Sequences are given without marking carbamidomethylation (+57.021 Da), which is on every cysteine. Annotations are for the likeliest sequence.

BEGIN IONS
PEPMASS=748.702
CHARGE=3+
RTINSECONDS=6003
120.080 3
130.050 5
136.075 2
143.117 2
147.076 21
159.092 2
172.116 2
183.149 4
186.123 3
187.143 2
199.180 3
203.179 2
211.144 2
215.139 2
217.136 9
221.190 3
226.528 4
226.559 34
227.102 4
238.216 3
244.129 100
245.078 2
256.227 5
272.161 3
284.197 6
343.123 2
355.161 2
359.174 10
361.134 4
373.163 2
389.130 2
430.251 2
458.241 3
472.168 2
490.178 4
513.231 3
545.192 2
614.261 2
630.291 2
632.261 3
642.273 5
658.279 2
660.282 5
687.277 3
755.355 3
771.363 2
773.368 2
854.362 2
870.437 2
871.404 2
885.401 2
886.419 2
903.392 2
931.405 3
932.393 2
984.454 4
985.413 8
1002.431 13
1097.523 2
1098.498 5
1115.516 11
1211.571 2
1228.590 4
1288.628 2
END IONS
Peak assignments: 244.129 [y2+] | 147.076 [y1+] | 1002.431 [b9+] | 1115.516 [b10+] | 359.174 [b3+] | 217.136 [a2+] | 985.413 [b9-NH3+] | 284.197 [int(IIG)] | 1098.498 [b10-NH3+] | 130.050 [y1-NH3+] | 361.134 [int(TGSD)] | 227.102 [y2-NH3+] | 1228.590 [b11+] | 458.241 [b4+] | 272.161 [int(GLT)] | 931.405 [b8+] | 630.291 [b6+] | 245.078 [int(DE)] | 1211.571 [b11-NH3+] | 355.161 [y3-H2O+] | 187.143 [int(LT-CO)] | 215.139 [int(LT)] | 389.130 [int(GSDE)] | 159.092 [imm W] | 885.401 [y9-H2O+]
Call: MLNVGDWDAIIIGLTGSDEPQ (99%)
PTMs: none | Calculated monoisotopic mass: 2243.0780 Da | Intensity explained: 62% | Backbone bonds with an ion: 9 of 20 | From protein: ABC-type dipeptide transport system, periplasmic component (Ferpe_1837, H9UEE5) | Neutral mass: 2243.084 Da | Peptide ends: one end was not made by the enzyme | Residues the ladder does not order: M1-N3, G5-D6, W7-D8, I12-E19

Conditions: organism=Fervidobacterium pennivorans DSM 9078. Recorded for this sample: strain: DSM 9078; genome: CP003260. Enzymatic digestion was performed using trypsin. Measurements were performed with Orbitrap Exploris 480 as the instrument.